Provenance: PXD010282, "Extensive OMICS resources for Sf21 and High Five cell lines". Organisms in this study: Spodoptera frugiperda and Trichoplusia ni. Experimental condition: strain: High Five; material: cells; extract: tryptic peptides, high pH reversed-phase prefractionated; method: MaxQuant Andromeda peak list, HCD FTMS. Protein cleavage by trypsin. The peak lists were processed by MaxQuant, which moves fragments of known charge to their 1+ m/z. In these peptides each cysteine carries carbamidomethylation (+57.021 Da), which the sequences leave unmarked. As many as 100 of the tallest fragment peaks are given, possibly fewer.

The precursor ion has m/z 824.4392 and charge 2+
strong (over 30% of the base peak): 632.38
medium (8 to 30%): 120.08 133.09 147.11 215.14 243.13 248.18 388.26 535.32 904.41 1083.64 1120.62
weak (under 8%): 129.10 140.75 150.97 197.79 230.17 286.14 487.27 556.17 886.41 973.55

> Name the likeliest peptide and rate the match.
1) LEDGLFNNLPFLQK: 0.99

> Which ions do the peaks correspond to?
147.11 y1+ | 388.26 y3+ | 535.32 y4+ | 632.38 y5+ | 973.55 y8+ | 487.27 y8++ | 1120.62 y9+ | 243.13 b2+ | 129.10 y1-H2O+ | 886.41 b8-NH3+ | 215.14 a2+ | 286.14 int(DGL) | 120.08 F immonium

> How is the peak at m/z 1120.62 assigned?
For m/z 1120.62, the assignment is y9+: the last 9 residues (FNNLPFLQK), charge 1+.

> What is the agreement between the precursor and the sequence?
With a calculated m/z of 824.4407, the error comes to -1.8 ppm.

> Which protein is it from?
SFRICE_010310 (LOC118271470, A0A2H1VIS2, Spodoptera frugiperda), residues 144 to 157; it is shared, with other genes numbering 1.

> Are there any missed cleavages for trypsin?
Zero missed sites.